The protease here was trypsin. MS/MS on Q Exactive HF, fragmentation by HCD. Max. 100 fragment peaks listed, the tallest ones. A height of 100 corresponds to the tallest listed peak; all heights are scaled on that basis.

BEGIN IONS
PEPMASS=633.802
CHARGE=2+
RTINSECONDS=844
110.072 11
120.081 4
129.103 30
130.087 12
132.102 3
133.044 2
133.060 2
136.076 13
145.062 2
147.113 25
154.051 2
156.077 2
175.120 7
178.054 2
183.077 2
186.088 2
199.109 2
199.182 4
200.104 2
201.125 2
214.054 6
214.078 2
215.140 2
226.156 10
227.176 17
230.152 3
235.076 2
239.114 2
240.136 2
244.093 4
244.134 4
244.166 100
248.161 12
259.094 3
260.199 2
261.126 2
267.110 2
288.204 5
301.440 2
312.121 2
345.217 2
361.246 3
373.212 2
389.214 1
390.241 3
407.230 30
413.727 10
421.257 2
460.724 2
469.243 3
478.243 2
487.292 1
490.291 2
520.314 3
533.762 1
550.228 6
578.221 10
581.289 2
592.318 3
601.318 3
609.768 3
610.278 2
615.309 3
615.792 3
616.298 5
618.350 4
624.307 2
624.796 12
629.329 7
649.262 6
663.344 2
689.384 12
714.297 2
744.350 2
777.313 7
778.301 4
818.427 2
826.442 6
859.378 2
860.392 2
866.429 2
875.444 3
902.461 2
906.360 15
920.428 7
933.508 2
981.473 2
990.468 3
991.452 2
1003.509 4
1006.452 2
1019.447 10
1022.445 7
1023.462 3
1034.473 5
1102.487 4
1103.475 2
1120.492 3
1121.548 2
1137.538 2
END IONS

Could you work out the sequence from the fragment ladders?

Taking the precursor at m/z 633.802 with its charge of 2+, we get a neutral mass of 1265.589 Da.

y ladder (C-terminus first), start = water + proton (19.018):
y1 147.113: +128.095 = K
y2 248.161: +101.048 = T
y3 361.246: +113.085 = L/I
y4 490.291: +129.045 = E
y5 618.350: +128.059 = Q
y6 689.384: +71.034 = A
y7 826.442: +137.058 = H
Going from the last y ion to the whole peptide (MH+): 440.15 = a gap that this step does not resolve

The b ladder begins at 1.007 (a proton) and is read from the N-terminus:
b ion 183.077: +182.070 = a gap that this step does not resolve
b ion 312.121: +129.044 = E
b ion 578.221: +266.100 = possibly E + H (order not shown)
b ion 649.262: +71.041 = A
b ion 777.313: +128.051 = Q
b ion 906.360: +129.047 = E
b ion 1019.447: +113.087 = L/I
b ion 1120.492: +101.045 = T
Beyond the last b ion, up to the whole peptide (MH+, less water): 128.09 = K

The complement of y 826.442 lies 129.04 from b 312.121: E

Combined: [182.070 Da]EEHAQELTK. These steps give only the mass of each gap. I and L are not distinguished.

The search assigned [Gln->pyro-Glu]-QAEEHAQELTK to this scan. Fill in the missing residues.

[Gln->pyro-Glu]-QA accounts for the 182.070 gap (calc. 182.069).
Its calculated mass is 1265.589 Da, and the precursor gives 1265.589.

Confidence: 0.99
Peak annotations: y1 147.11, y2 248.16, y3 361.25, y4 490.29, y5 618.35, y6 689.38, y7 826.44, y7^2 413.73, y8^2 478.24, b2 183.08, b3 312.12, b5 578.22, b6 649.26, b7 777.31, b8 906.36, b9 1019.45, b10 1120.49, y1-H2O 129.10, y1-NH3 130.09, y2-H2O 230.15, y5-NH3 601.32, y8-H2O^2 469.24, y9-H2O^2 533.76, b10-H2O 1102.49, b10-NH3 1103.48, a5 550.23, a9 991.45, p-H2O^2 624.80, H immonium 110.07